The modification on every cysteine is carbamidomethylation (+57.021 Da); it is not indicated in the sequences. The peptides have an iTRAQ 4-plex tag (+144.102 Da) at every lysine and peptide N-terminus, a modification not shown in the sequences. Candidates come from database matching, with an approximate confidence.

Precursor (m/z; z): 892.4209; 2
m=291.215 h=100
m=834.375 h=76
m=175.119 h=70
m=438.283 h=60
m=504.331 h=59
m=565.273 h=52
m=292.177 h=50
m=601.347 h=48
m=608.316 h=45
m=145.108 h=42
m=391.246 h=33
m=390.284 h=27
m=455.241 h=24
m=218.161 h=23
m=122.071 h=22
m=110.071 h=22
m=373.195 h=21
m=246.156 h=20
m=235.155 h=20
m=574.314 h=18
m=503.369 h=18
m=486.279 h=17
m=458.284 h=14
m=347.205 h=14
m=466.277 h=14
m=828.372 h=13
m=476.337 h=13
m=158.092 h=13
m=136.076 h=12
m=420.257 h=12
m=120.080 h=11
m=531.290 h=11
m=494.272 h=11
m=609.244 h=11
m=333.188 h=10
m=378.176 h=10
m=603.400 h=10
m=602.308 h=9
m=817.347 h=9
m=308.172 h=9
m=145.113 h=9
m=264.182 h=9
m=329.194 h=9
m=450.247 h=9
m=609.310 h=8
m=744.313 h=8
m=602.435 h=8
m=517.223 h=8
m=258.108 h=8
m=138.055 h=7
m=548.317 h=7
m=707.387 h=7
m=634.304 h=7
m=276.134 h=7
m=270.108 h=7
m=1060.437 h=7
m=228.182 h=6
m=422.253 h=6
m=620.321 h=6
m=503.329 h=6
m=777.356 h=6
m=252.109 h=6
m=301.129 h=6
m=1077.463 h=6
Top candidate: TTFNVQDGPDFQDR
ID confidence: 99%
Bond coverage: 9 of 13
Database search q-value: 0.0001
Measured neutral mass: 1782.827 Da
Residues the ladder does not order: Q6-D7, P9-D10, F11-D13
Fragment annotation: immonium F = 120.08, cleaved tag = 145.11, y1-NH3 = 158.09, y1 = 175.12, a1 = 218.16, b1 = 246.16, internal DGP = 270.11, b2-H2O = 329.19, b2 = 347.21, a3 = 466.28, b3 = 494.27, y4 = 565.27, b4 = 608.32, b5 = 707.39, y6 = 777.36, y7-NH3 = 817.35, y7 = 834.38, y9-NH3 = 1060.44, y9 = 1077.46

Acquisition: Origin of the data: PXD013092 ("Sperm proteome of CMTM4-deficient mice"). The sample originates from Mus musculus. The protease used was trypsin. The spectra were recorded on Q Exactive.